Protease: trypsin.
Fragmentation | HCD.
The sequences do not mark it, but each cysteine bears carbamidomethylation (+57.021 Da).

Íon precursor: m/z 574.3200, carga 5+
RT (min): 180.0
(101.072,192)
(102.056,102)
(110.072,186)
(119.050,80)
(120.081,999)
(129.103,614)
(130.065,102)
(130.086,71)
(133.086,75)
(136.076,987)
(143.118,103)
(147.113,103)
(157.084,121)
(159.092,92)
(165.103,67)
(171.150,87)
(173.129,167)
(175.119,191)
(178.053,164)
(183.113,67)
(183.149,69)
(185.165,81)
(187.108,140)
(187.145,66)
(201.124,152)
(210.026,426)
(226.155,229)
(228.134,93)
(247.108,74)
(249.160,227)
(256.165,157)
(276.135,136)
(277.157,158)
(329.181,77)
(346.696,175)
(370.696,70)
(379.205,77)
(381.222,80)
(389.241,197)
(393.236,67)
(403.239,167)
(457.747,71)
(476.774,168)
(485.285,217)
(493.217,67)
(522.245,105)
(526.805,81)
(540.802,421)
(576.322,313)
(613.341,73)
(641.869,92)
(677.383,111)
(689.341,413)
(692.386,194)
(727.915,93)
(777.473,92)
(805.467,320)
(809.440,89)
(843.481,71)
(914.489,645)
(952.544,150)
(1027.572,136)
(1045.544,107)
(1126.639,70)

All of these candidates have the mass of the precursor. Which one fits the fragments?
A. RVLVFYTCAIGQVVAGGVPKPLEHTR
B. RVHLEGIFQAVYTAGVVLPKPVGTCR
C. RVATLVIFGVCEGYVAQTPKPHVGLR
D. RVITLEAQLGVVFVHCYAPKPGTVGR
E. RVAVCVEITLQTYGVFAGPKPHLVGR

B, RVHLEGIFQAVYTAGVVLPKPVGTCR. The counts of b and y ions that match are 2 for A, 20 for B, 1 for C, 1 for D and 3 for E.

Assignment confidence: high
Peak assignments:
101.07	Imm-Q
102.06	Imm-E
110.07	Imm-H
120.08	Imm-F
136.08	Imm-Y
175.12	y1
226.16	int(PK)
228.13	int(AGV)
256.17	int(GVV)
276.14	int(FQ)
329.18	int(TAGV)
346.70	b6^2
393.24	b3
403.24	b7^2
457.75	y8^2
476.77	b8^2
493.22	y4
540.80	b9^2
576.32	b10^2
641.87	y12^2
677.38	y13^2
689.34	y6
692.39	b6
727.92	y14^2
777.47	a7
805.47	b7
809.44	y15^2
914.49	y8
952.54	b8
1027.57	y9
1126.64	y10